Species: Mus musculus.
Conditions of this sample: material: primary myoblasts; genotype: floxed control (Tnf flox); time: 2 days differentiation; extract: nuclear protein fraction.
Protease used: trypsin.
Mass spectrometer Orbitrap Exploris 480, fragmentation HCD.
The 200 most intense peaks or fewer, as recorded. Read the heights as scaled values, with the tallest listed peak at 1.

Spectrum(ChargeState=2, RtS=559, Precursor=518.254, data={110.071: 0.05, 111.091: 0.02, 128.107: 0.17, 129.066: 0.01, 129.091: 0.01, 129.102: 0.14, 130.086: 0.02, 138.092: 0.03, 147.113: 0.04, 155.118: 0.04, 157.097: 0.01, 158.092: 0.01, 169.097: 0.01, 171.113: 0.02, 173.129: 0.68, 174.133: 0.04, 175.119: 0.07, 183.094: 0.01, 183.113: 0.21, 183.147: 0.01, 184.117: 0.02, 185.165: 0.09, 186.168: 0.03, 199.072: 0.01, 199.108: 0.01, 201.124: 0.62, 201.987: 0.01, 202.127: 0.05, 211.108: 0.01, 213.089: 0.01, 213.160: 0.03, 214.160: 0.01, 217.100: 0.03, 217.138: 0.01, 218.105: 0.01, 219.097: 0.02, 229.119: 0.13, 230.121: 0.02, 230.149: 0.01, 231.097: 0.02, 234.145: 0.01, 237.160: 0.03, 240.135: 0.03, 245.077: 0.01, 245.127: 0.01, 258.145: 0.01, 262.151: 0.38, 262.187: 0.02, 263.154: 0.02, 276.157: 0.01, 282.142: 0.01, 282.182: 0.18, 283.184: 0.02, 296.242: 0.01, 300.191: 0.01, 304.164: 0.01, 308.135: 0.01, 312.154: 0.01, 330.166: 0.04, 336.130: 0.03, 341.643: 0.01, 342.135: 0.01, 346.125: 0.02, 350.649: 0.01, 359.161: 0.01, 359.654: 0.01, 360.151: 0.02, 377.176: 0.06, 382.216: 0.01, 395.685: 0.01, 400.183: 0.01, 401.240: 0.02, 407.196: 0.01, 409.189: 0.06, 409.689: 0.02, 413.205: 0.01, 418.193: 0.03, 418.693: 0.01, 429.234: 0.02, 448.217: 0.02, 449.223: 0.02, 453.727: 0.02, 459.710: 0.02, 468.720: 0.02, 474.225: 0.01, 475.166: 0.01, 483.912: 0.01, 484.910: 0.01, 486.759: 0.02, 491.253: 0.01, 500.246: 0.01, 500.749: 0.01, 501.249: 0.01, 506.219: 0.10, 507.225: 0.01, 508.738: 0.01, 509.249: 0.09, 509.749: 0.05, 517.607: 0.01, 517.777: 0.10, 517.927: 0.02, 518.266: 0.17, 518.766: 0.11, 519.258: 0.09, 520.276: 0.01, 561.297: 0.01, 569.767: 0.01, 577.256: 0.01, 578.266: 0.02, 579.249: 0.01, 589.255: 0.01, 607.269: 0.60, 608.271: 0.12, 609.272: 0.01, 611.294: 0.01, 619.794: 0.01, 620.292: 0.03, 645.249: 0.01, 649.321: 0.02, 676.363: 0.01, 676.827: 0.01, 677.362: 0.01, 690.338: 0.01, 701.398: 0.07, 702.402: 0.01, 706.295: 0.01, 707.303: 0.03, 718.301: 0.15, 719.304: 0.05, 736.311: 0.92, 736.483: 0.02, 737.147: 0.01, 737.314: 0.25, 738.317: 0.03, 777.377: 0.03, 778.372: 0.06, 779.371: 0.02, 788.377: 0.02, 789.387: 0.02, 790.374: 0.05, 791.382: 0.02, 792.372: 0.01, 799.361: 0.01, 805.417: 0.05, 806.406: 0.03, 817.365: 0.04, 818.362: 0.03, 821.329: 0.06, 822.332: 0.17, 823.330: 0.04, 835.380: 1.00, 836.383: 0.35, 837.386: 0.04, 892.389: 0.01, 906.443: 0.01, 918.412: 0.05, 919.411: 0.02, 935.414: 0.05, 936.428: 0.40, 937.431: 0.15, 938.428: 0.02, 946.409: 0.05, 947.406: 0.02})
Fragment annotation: y1 +R 175.12; y2 +S 262.15; y3 +D 377.18; y4 +E 506.22; y5 +T 607.27; y6 +E 736.31; y7 +V 835.38; y7(2+) 418.19; y8 +T 936.43; y8(2+) 468.72; b2 +VT 201.12; b3 +V 300.19; b4 +E 429.23; y1-17 158.09; y2-17 245.13; y3-17 360.15; y5-18 589.26; y6-18 718.30; y6-18(2+) 359.65; y7-18 817.37; y7-18(2+) 409.19; y8-18 918.41; y8-18(2+) 459.71; b2-18 183.11; b3-18 282.18; a2 173.13; a4 401.24; precursor-18(2+) 509.25; int. VE-18 211.11; int. ET-18 213.09; int. VE 229.12; int. ET 231.10; int. ED 245.08; int. TVE-18 312.15; int. TVE 330.17; int. TED 346.13; int. ETED 475.17; a2 13C 174.13; b2-18 13C 184.12; b2 13C 202.13; int. VE 13C 230.12; y2 13C 263.15; b3-18 13C 283.18; y7-18(2+) 13C 409.69; y7(2+) 13C 418.69; y4 13C 507.23; precursor-18(2+) 13C 509.75; y5 13C 608.27; y5 13C2 609.27; y6-18 13C 719.30; y6 13C 737.31; y6 13C2 738.32; y7-18 13C 818.36; y7 13C 836.38; y7 13C2 837.39; y8-18 13C 919.41; y8 13C 937.43; y8 13C2 938.43
Top hit: VTVETEDSR (99%)
Mods: none | Monoisotopic mass: 1034.4880 Da | Share of listed intensity explained: 72% | Backbone bonds with an ion: 8 of 8 | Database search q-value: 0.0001 | Taxon: Mus musculus | Order not shown by the fragments: none